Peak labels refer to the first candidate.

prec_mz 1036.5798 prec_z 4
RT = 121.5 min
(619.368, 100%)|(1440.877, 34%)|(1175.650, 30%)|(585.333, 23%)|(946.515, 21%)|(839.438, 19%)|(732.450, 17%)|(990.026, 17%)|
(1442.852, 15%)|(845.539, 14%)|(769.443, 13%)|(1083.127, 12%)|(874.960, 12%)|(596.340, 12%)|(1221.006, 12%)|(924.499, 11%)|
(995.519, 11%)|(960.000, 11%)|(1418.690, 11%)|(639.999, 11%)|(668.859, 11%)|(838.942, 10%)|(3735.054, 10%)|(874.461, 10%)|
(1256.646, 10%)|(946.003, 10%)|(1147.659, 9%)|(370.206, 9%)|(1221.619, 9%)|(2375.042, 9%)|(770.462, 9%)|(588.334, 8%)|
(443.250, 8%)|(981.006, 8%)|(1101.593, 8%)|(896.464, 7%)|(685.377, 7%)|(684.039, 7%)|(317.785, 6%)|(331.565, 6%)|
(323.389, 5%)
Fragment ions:
- 619.368: y5+
- 732.450: y6+
- 845.539: y7+
- 1440.877: y13+
- 1083.127: y20++
- 1221.006: y33+++
- 370.206: b4+
- 1175.650: b11+
- 588.334: b11++
- 685.377: b13++
- 946.515: b17++
- 990.026: b18++
- 981.006: b18-H2O++
- 1147.659: a11+
- 443.250: int(ELSI)
- 596.340: int(PSLNAI)
Putative IDs:
1) LGAQLPNDRPLPPLFN(deam)FSPGELSIQPSLNAILIPPHLR (confidence 70%)
2) LGAQLPNDRPLPPLFNFSPGELSIQPSLNAILIPPHLR picked at isotope +1 (confidence 10%)
3) something unlisted (confidence 20%)

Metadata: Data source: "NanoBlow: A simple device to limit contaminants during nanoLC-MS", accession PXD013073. Taxon: Mus musculus. Sample details: material: brain tryptic digest; dose: 100 ng peptide injected. Proteolytic enzyme: trypsin. Measured on Q Exactive (HCD).